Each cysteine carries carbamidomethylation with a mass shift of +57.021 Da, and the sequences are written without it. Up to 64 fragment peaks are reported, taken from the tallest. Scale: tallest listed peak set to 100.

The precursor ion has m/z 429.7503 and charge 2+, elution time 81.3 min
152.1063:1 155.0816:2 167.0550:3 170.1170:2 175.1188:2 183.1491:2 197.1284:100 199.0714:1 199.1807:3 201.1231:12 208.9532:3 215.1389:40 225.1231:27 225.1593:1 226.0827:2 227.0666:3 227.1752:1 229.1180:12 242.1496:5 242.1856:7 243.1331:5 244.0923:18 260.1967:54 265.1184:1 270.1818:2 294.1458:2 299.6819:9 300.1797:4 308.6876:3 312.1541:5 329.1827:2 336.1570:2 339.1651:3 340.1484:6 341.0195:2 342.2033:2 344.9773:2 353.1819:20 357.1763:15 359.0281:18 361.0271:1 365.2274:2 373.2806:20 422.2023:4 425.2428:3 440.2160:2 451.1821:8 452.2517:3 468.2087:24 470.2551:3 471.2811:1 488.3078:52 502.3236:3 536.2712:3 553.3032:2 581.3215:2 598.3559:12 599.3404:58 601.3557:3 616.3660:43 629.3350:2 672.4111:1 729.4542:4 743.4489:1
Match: ELQDILK (prob. 0.85); something else (prob. 0.15)
Modifications: none
Formula: C38H67N9O13
Theoretical neutral mass: 857.4858 Da
Error: +0.2 ppm
Bond coverage: 5 of 6
Residues whose order the peaks leave open: L6-K7
Fragment ions:
152.1063 1 unassigned
155.0816 2 unassigned
167.0550 3 unassigned
170.1170 2 unassigned
175.1188 2 unassigned
183.1491 2 unassigned
197.1284 100 unassigned
199.0714 1 unassigned
199.1807 3 IL-CO internal
201.1231 12 DI-CO internal
208.9532 3 unassigned
215.1389 40 a2
225.1231 27 b2-H2O
225.1593 1 unassigned
226.0827 2 unassigned
227.0666 3 unassigned
227.1752 1 IL internal
229.1180 12 DI internal
242.1496 5 LQ internal
242.1856 7 y2-H2O
243.1331 5 b2
244.0923 18 QD internal
260.1967 54 y2
265.1184 1 unassigned
270.1818 2 unassigned
294.1458 2 unassigned
299.6819 9 y5-H2O++
300.1797 4 unassigned
308.6876 3 y5++
312.1541 5 unassigned
329.1827 2 unassigned
336.1570 2 unassigned
339.1651 3 unassigned
340.1484 6 unassigned
341.0195 2 unassigned
342.2033 2 DIL internal
344.9773 2 unassigned
353.1819 20 b3-H2O
357.1763 15 LQD internal
359.0281 18 unassigned
361.0271 1 unassigned
365.2274 2 y6++
373.2806 20 y3
422.2023 4 unassigned
425.2428 3 unassigned
440.2160 2 unassigned
451.1821 8 unassigned
452.2517 3 unassigned
468.2087 24 b4-H2O
470.2551 3 unassigned
471.2811 1 y4-NH3
488.3078 52 y4
502.3236 3 unassigned
536.2712 3 unassigned
553.3032 2 unassigned
581.3215 2 unassigned
598.3559 12 y5-H2O
599.3404 58 y5-NH3
601.3557 3 unassigned
616.3660 43 y5
629.3350 2 unassigned
672.4111 1 unassigned
729.4542 4 y6
743.4489 1 unassigned

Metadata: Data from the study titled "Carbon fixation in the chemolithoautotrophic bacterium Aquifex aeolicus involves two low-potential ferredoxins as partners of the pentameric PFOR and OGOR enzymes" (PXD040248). The sample analysed here came from Aquifex aeolicus. Experimental condition: strain: VF5; material: cells; medium: SME mineral medium with thiosulfate under H2/CO2; time: late exponential phase; extract: total protein extract (5% SDS), S-Trap digestion. Digest: trypsin. These are HCD spectra acquired on Q Exactive.